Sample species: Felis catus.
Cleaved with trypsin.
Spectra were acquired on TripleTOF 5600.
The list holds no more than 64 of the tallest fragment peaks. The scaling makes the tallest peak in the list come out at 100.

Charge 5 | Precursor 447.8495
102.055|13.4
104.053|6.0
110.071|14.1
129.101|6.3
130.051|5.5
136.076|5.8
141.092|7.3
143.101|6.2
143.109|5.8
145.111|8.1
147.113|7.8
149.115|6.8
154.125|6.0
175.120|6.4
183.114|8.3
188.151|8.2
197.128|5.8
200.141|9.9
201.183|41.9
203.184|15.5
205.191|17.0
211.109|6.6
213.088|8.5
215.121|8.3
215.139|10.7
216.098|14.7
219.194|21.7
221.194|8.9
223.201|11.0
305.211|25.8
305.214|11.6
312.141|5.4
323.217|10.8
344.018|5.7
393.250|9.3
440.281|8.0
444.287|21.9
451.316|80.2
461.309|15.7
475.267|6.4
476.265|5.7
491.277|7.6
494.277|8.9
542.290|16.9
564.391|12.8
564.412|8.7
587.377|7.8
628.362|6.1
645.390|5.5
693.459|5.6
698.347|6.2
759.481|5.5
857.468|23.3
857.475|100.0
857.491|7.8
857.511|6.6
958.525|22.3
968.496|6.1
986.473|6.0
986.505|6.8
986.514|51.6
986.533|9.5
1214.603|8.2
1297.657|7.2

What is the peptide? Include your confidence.
1) [iTRAQ8plex]-RPSPDEPMTNLELK[iTRAQ8plex] (confidence 99%)

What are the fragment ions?
102.055 → imm. E
104.053 → imm. M
305.211 → intact tag
451.316 → y1
461.309 → b1
542.290 → b7^2
564.412 → y2
628.362 → b3-NH3
645.390 → b3
693.459 → y3
857.475 → b5
958.525 → a6
968.496 → b6-H2O
986.514 → b6
1214.603 → b8
1297.657 → b9-H2O